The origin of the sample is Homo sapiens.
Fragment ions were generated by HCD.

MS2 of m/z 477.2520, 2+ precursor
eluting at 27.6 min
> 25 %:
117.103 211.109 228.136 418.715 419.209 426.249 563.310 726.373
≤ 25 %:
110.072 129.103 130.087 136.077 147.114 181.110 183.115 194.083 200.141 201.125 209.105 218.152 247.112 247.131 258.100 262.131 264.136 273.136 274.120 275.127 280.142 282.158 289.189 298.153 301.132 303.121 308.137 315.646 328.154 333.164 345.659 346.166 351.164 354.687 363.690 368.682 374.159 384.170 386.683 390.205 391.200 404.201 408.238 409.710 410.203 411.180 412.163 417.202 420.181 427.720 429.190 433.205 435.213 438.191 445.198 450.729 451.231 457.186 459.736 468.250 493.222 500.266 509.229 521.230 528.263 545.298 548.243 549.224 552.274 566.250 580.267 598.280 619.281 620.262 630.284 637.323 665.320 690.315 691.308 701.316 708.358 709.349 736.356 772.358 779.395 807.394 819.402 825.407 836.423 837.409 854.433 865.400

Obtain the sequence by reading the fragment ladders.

The neutral mass is 952.489 Da for the 2+ precursor at m/z 477.2520.

Reading from the C-terminal end, the y series starts at water plus a proton (19.018):
y1 147.114: +128.096 = K
y2 218.152: +71.038 = A
y3 289.189: +71.037 = A
y4 426.249: +137.060 = H
y5 563.310: +137.061 = H
y6 726.373: +163.063 = Y
y7 854.433: +128.060 = Q
Intact peptide (MH+) less the final y ion: 99.06 = V

The b series goes from the N-terminus, and its starting value is a proton (1.007):
b2 228.136: +227.129 = a gap, perhaps A + R, or L/I + N, or Q + V
b3 391.200: +163.064 = Y
b4 528.263: +137.063 = H
b5 665.320: +137.057 = H
b6 736.356: +71.036 = A
b7 807.394: +71.038 = A
Gap from the last b ion to MH+ - H2O: 128.09 = K

The matching sequence is VQYHHAAK, which has a calculated mass of 952.488 Da.

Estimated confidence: 0.99
Peak labels:
imm. H	110.072
y1-H2O	129.103
y1-NH3	130.087
imm. Y	136.077
y1	147.114
int(HA-CO)	181.110
a2	200.141
y2-NH3	201.125
int(HA)	209.105
b2-NH3	211.109
y2	218.152
b2	228.136
int(HH-CO)	247.131
int(YH-CO)	273.136
int(HH)	275.127
int(HAA)	280.142
y5++	282.158
y3	289.189
int(YH)	301.132
b5++	333.164
int(HHA)	346.166
y6++	363.690
b6++	368.682
b3	391.200
b7++	404.201
y4-H2O	408.238
int(HHAA)	417.202
y7-NH3++	419.209
y4	426.249
y7++	427.720
int(QYH)	429.190
int(YHH)	438.191
prec-H2O++	468.250
a4	500.266
int(YHHA)	509.229
b4	528.263
y5	563.310
int(QYHH)	566.250
a5	637.323
b5	665.320
a6	708.358
y6-NH3	709.349
y6	726.373
b6	736.356
a7	779.395
b7	807.394
y7-NH3	837.409
y7	854.433